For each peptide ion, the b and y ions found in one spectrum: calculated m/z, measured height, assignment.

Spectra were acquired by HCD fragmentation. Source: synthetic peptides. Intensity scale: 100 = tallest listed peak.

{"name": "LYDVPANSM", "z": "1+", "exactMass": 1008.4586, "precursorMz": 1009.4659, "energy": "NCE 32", "data": [[237.090, 8, "y2"], [277.155, 13, "b2"], [351.133, 11, "y3"], [392.182, 66, "b3"], [422.170, 3, "y4"], [491.250, 3, "b4"], [519.223, 100, "y5"], [618.292, 3, "y6"]]}

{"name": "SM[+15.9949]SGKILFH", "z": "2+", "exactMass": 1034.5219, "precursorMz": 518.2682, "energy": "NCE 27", "data": [[156.077, 100, "y1"], [235.075, 27, "b2"], [303.145, 25, "y2"], [322.107, 6, "b3"], [357.719, 1, "y6++"], [379.128, 2, "b4"], [401.235, 14, "y7++"], [416.229, 13, "y3"], [474.752, 17, "y8++"], [507.223, 5, "b5"], [529.313, 13, "y4"], [620.307, 10, "b6"], [657.408, 5, "y5"], [714.430, 18, "y6"], [733.391, 16, "b7"], [801.462, 71, "y7"], [880.460, 37, "b8"]]}

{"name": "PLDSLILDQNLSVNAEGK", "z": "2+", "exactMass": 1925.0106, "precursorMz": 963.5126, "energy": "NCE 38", "data": [[147.113, 6, "y1"], [204.134, 26, "y2"], [211.144, 33, "b2"], [326.171, 100, "b3"], [333.177, 11, "y3"], [404.214, 17, "y4"], [413.203, 59, "b4"], [518.257, 36, "y5"], [526.287, 32, "b5"], [617.325, 13, "y6"], [639.371, 10, "b6"], [704.357, 27, "y7"], [752.455, 1, "b7"], [817.441, 9, "y8"], [867.482, 4, "b8"], [931.484, 8, "y9"], [1059.543, 5, "y10"], [1174.570, 9, "y11"], [1287.654, 11, "y12"], [1400.738, 3, "y13"]]}

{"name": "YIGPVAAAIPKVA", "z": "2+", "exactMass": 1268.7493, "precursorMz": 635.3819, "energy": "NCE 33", "data": [[189.123, 6, "y2"], [277.155, 25, "b2"], [317.218, 6, "y3"], [334.176, 9, "b3"], [414.271, 100, "y4"], [468.797, 10, "y10++"], [497.308, 4, "y11++"], [527.355, 12, "y5"], [530.297, 2, "b5"], [598.392, 12, "y6"], [601.334, 2, "b6"], [669.429, 21, "y7"], [672.372, 3, "b7"], [740.466, 24, "y8"], [743.409, 7, "b8"], [839.535, 6, "y9"], [856.493, 3, "b9"], [936.588, 7, "y10"], [993.609, 45, "y11"], [1106.693, 2, "y12"]]}